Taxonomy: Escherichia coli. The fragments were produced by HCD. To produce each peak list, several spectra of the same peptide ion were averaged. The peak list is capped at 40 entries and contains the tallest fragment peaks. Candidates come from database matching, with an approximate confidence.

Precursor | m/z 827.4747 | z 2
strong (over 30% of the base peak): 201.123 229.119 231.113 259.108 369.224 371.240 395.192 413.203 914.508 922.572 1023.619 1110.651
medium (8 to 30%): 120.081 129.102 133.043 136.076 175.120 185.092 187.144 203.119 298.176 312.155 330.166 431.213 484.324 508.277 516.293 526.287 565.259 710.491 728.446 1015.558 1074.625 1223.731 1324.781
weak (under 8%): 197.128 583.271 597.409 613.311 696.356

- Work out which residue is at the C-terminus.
  Arginine, R.

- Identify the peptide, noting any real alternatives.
  #1 DITTLSTPDLLIPVR (99%)

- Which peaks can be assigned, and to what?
  175.120 y1, 197.128 int. PV, 201.123 a2, 229.119 b2, 312.155 b3-H2O, 330.166 b3, 371.240 y3, 413.203 b4-H2O, 431.213 b4, 484.324 y4, 526.287 b5-H2O, 597.409 y5, 710.491 y6, 922.572 y8, 1023.619 y9, 1110.651 y10, 1223.731 y11, 1324.781 y12

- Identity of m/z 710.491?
  At m/z 710.491: y6, corresponding to the last 6 residues (LLIPVR), charge 1+.

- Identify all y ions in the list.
  y1, y3, y4, y5, y6, y8, y9, y10, y11 and y12.

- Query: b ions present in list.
  b2, b3 and b4.